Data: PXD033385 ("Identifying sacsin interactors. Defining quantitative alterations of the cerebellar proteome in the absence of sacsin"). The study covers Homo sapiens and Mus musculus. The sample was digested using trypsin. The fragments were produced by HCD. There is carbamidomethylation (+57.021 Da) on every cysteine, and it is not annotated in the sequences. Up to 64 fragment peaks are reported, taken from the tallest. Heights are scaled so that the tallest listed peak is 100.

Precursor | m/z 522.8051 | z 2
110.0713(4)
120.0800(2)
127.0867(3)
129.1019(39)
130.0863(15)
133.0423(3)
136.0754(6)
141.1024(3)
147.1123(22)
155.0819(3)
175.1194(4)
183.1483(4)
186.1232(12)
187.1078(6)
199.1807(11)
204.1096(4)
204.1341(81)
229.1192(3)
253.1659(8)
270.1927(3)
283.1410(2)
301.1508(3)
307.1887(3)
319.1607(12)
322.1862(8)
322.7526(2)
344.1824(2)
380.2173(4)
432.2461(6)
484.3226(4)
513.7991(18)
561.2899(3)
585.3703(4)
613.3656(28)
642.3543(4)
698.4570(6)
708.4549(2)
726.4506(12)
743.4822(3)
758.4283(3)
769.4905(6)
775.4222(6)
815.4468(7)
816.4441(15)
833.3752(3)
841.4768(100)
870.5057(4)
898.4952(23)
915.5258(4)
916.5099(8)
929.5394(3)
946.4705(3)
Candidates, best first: {"IRTIELDGK": "almost certain, 99%"}
Mods: none | Calculated monoisotopic mass: 1043.5975 Da | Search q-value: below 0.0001
Fragment annotation:
y1-H2O: 129.1019
y1-NH3: 130.0863
y1: 147.1123
y2-H2O: 186.1232
y2-NH3: 187.1078
y2: 204.1341
internal-LD: 229.1192
b2-NH3: 253.1659
b2: 270.1927
y3-H2O: 301.1508
b5²⁺: 307.1887
y3: 319.1607
internal-TIE: 344.1824
y4: 432.2461
b4: 484.3226
prec-H2O²⁺: 513.7991
y5: 561.2899
a5: 585.3703
b5: 613.3656
a6: 698.4570
b6: 726.4506
y7: 775.4222
b7: 841.4768
a8: 870.5057
b8: 898.4952